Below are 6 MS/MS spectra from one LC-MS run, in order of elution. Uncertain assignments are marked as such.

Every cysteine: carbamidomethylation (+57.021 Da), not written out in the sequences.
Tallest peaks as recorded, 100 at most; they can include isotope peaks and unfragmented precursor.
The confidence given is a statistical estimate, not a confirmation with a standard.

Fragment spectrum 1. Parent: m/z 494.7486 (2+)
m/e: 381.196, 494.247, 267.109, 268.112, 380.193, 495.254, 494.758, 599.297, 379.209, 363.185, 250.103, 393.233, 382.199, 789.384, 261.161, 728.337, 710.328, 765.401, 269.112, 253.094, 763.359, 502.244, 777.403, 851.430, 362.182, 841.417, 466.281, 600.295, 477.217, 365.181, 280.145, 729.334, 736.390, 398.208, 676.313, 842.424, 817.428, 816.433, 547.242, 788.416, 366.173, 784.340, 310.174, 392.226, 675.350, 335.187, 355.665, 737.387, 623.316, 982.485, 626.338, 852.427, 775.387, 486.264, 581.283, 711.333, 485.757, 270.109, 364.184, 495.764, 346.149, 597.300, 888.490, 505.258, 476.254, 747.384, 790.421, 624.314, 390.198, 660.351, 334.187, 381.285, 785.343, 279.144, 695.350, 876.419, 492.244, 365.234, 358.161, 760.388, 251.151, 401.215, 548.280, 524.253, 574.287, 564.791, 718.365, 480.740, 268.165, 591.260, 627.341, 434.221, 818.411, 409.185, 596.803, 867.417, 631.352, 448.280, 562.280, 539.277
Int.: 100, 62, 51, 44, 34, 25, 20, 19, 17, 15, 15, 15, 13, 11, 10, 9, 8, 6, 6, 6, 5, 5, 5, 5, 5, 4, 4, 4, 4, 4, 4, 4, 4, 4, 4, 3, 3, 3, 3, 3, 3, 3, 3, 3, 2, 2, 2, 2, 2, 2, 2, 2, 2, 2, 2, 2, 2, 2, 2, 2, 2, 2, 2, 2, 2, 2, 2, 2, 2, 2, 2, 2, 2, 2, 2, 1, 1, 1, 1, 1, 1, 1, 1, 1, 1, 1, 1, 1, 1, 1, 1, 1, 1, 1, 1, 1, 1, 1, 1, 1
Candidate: unassigned
Neutral mass: 987.483 Da

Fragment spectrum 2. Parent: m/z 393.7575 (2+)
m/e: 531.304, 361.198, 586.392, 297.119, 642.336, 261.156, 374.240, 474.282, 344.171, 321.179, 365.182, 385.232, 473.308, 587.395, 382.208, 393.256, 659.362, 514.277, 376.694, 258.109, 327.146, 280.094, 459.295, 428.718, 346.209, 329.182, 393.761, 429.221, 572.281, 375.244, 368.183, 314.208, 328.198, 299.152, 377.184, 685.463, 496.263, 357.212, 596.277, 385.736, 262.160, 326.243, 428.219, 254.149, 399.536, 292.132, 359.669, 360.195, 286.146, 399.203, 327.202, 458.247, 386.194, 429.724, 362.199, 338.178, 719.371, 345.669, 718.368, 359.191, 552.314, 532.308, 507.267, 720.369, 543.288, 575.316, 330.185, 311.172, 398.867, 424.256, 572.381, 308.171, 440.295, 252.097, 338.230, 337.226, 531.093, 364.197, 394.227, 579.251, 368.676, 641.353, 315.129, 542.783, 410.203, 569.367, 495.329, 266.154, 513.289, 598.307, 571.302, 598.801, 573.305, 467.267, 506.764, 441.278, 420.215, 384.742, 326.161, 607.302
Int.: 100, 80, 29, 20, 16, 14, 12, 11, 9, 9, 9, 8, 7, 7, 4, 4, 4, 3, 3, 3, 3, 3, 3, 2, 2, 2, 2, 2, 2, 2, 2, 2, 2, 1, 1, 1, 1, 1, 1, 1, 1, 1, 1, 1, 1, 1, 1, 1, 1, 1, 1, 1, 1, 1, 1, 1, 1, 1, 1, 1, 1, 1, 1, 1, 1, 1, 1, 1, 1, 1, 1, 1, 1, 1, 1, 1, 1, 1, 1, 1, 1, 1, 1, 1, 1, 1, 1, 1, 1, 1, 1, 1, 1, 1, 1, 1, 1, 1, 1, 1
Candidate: TVLVINK [highly likely, 85%]
Molecular formula: C36H67N9O10
Source protein: Large ribosomal subunit assembly factor BipA (typA, Q1D6Z7)
Neutral mass: 785.500 Da
Order not fixed by the main ion series: N6-K7
Identified fragments: 586.392 (y5), 261.156 (y2), 374.240 (y3), 473.308 (y4), 587.395 (y5 isotope), 393.761 (p++), 375.244 (y3 isotope), 314.208 (b3), 685.463 (y6), 357.212 (y3-NH3), 262.160 (y2 isotope), 569.367 (y5-NH3)

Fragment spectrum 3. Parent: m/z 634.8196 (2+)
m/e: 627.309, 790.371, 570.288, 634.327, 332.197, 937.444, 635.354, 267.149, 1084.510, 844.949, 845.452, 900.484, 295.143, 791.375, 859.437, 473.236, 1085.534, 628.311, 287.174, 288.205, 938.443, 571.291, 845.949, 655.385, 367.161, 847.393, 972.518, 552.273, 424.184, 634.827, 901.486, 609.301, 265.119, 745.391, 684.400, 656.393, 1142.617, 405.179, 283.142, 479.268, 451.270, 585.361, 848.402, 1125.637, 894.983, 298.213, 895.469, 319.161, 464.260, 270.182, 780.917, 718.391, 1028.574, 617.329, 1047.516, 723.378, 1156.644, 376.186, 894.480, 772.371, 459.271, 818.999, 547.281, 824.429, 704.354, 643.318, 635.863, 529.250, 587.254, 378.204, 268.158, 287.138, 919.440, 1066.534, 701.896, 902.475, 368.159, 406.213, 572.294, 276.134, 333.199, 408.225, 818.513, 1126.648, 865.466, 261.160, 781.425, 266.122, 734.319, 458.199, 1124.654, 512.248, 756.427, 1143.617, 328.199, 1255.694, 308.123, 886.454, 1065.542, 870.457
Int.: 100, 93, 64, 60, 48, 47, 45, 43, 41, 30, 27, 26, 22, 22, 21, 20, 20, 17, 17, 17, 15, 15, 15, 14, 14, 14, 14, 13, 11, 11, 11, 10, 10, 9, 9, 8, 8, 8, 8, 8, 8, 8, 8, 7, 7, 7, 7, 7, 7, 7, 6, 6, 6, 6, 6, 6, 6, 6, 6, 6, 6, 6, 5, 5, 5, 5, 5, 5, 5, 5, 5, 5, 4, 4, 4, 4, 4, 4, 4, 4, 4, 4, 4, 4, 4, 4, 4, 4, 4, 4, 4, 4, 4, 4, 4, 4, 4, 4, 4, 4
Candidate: none found
Neutral mass: 1267.625 Da

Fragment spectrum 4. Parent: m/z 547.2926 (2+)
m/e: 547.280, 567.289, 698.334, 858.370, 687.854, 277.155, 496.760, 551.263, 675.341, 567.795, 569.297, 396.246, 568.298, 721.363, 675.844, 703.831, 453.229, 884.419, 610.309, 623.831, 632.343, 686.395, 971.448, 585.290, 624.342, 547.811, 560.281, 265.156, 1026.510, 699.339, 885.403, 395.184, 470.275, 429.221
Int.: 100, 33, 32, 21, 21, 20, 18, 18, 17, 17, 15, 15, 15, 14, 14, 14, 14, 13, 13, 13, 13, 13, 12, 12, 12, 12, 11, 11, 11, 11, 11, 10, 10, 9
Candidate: no confident match
Neutral mass: 1092.571 Da

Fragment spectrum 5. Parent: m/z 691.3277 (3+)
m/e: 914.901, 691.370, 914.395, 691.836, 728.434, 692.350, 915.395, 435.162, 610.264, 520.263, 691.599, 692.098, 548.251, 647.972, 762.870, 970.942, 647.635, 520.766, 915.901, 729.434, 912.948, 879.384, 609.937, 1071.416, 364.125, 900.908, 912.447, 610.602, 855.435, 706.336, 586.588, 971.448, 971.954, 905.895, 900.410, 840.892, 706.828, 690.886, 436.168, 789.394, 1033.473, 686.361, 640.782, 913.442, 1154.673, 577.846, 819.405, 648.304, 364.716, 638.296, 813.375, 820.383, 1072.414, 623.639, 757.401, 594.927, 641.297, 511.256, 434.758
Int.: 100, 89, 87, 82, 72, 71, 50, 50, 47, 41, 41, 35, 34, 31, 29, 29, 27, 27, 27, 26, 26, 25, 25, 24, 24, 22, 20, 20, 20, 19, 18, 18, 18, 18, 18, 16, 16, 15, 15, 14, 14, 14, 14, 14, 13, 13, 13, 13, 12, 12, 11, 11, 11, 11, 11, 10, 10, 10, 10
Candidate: unknown
Neutral mass: 2070.961 Da

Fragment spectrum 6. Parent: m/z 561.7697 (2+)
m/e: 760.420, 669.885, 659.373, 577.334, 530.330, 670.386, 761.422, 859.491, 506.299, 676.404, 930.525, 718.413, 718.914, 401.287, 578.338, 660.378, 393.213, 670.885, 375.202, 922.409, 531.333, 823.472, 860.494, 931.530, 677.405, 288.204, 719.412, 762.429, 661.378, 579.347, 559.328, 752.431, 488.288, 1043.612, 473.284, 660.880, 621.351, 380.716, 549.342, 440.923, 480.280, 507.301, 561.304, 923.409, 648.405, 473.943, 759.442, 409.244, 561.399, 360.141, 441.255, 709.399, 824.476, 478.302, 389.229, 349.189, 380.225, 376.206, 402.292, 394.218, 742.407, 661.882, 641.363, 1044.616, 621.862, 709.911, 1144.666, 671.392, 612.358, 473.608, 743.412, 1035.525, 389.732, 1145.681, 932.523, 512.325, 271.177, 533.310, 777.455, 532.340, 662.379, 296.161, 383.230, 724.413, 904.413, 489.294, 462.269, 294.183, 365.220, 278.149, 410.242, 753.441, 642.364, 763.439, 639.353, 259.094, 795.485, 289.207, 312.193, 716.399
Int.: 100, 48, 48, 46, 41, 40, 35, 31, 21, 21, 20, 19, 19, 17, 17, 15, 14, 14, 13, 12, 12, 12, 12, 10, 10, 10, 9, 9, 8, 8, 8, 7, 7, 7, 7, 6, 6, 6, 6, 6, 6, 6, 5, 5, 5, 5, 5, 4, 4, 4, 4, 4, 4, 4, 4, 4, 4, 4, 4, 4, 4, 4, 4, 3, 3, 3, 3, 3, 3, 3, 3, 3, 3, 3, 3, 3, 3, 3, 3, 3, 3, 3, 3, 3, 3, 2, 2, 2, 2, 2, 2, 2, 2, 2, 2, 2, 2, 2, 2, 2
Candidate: not identified
Neutral mass: 1121.525 Da

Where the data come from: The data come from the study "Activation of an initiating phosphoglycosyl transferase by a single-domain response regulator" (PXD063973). Taxon: Myxococcus xanthus DK 1622. The sample: strain: DK1622 background; material: cells. enzyme=trypsin. MS2 spectra: HCD, acquired on Orbitrap Exploris 480.